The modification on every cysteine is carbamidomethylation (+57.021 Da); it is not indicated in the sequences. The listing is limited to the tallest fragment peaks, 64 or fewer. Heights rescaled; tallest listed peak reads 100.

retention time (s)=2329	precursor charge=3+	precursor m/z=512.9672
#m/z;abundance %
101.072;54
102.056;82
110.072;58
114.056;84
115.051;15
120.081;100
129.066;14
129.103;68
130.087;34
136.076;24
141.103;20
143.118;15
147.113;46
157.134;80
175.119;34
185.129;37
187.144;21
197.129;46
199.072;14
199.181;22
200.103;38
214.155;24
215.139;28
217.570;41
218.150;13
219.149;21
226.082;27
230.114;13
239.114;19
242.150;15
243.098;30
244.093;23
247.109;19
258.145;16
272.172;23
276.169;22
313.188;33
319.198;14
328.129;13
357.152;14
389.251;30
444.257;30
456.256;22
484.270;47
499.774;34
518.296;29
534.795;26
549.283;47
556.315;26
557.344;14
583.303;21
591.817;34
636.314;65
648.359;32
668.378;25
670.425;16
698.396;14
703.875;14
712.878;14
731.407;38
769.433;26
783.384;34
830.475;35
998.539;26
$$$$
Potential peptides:
1) LAQLITQAK(+114.04)HTAK: confident
Monoisotopic mass: 1535.8784 Da; Share of listed intensity explained: 30%; Bond coverage: 10 of 12; From protein: Sphingomyelin phosphodiesterase 4 (SMPD4, Q9NXE4); Location: 596-608; Taxon: Homo sapiens; Measured neutral mass: 1535.880 Da
Annotated peaks: 147.113 (y1 +K), 218.150 (y2 +A), 319.198 (y3 +T), 456.256 (y4 +H), 698.396 (y5 +K(+114.04)), 769.433 (y6 +A), 998.539 (y8 +TQ), 499.774 (y8²⁺), 556.315 (y9²⁺ +I), 185.129 (b2 +LA), 313.188 (b3 +Q), 129.103 (y1-H2O), 130.087 (y1-NH3), 668.378 (y11-NH3²⁺), 157.134 (a2), 101.072 (immonium Q), 110.072 (immonium H)

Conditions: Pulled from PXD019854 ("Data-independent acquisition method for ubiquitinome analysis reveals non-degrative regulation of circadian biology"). Sample from Homo sapiens. Conditions of this sample: strain: U2OS; material: cells; treatment: MG132 (proteasome inhibitor); dose: 10 µM; time: 4 h; medium: DMEM with 10% fetal bovine serum; extract: diGly (K-ε-GG) antibody enrichment; fraction: pool P1. Protein cleavage by trypsin. MS instrument: Q Exactive | fragmentation: HCD.